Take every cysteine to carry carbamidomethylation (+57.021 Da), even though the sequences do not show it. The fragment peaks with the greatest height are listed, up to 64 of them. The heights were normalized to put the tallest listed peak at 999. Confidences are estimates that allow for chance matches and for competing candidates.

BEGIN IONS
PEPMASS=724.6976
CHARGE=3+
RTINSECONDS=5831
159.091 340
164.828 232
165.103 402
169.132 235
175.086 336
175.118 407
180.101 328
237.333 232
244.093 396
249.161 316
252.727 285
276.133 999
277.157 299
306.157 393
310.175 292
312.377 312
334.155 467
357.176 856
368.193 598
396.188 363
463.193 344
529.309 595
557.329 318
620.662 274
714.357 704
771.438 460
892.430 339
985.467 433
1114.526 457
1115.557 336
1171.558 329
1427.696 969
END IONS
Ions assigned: 175.118 y1 +R; 529.309 y4 +PEK; 771.438 y6 +LE; 1427.696 y12; 714.357 y12^2+; 892.430 y15^2+ +QDI; 276.133 b2 +FQ; 357.176 internal IQD
Call: FQIQDIPTDDIDLEPEKR (very likely, 90%)
Chemical formula: C95H150N24O34 | Theoretical neutral mass: 2171.0746 Da | Error: -1.7 ppm | Explained intensity: 39% | Cleavages seen: 6 of 17 | Neutral mass: 2171.071 Da | Specificity: one end was not made by the enzyme

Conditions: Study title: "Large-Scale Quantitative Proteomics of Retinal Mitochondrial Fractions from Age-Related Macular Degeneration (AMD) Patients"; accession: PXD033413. The sample originates from Homo sapiens. Sample details: material: retinal pigment epithelium, organelle-enriched fraction; clinical group: early AMD (Minnesota Grading System stage 2). Digestion protease: trypsin. MS used: Orbitrap Fusion Lumos.